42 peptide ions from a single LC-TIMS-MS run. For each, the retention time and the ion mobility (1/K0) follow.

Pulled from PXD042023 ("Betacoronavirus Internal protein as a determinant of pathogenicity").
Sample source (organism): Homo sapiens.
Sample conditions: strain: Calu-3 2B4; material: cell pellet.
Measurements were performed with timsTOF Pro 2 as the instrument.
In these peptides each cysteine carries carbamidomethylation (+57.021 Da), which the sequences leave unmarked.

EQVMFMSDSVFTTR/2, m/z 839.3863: 44.1 min, 1/K0 1.110
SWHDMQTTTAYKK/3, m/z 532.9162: 15.9 min, 1/K0 0.802
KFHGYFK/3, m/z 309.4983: 9.2 min, 1/K0 0.682
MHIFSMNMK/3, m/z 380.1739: 30.2 min, 1/K0 0.757
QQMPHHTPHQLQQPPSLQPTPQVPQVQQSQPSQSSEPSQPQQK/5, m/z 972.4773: 28.1 min, 1/K0 0.991
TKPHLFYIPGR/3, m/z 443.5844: 25.6 min, 1/K0 0.841
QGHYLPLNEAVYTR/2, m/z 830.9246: 30.7 min, 1/K0 1.069
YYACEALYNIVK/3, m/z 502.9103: 50.9 min, 1/K0 0.762
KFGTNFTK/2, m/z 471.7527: 13.1 min, 1/K0 0.828
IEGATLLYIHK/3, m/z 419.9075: 31.9 min, 1/K0 0.771
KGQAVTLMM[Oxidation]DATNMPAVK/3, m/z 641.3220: 33.8 min, 1/K0 0.893
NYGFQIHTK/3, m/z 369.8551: 19.8 min, 1/K0 0.709
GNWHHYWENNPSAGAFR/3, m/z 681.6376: 27.5 min, 1/K0 0.877
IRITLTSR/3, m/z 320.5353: 20.4 min, 1/K0 0.711
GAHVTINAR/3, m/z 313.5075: 8.8 min, 1/K0 0.675
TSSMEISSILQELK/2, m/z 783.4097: 48.6 min, 1/K0 1.069
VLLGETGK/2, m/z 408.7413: 17.1 min, 1/K0 0.784
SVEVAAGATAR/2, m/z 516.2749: 14.7 min, 1/K0 0.879
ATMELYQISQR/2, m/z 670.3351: 32.2 min, 1/K0 0.971
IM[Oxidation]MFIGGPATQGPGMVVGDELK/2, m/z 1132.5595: 47.1 min, 1/K0 1.255
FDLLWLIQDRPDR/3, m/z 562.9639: 51.1 min, 1/K0 0.846
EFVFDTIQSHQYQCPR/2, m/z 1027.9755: 36.3 min, 1/K0 1.248
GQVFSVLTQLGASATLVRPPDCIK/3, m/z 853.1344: 50.0 min, 1/K0 1.115
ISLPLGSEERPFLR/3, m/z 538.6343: 39.9 min, 1/K0 0.875
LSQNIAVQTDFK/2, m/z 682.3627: 30.6 min, 1/K0 0.985
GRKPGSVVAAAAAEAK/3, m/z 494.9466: 14.7 min, 1/K0 0.837
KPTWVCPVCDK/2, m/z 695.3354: 21.1 min, 1/K0 0.974
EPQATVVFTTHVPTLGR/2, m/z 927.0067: 38.9 min, 1/K0 1.207
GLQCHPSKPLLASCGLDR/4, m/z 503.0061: 23.2 min, 1/K0 0.817
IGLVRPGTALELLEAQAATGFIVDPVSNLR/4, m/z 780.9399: 54.9 min, 1/K0 1.017
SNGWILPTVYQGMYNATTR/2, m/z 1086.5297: 48.5 min, 1/K0 1.272
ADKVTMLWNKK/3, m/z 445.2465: 19.9 min, 1/K0 0.769
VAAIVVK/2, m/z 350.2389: 18.0 min, 1/K0 0.722
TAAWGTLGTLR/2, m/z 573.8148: 36.1 min, 1/K0 0.894
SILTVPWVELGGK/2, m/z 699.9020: 49.5 min, 1/K0 0.994
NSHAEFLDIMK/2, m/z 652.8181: 33.4 min, 1/K0 0.982
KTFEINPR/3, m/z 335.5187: 15.5 min, 1/K0 0.692
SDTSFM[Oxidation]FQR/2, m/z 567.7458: 24.2 min, 1/K0 0.878
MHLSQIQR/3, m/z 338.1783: 14.2 min, 1/K0 0.689
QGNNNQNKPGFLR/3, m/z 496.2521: 13.7 min, 1/K0 0.800
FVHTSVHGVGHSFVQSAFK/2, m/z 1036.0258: 25.6 min, 1/K0 1.314
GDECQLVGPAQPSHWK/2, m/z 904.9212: 26.5 min, 1/K0 1.090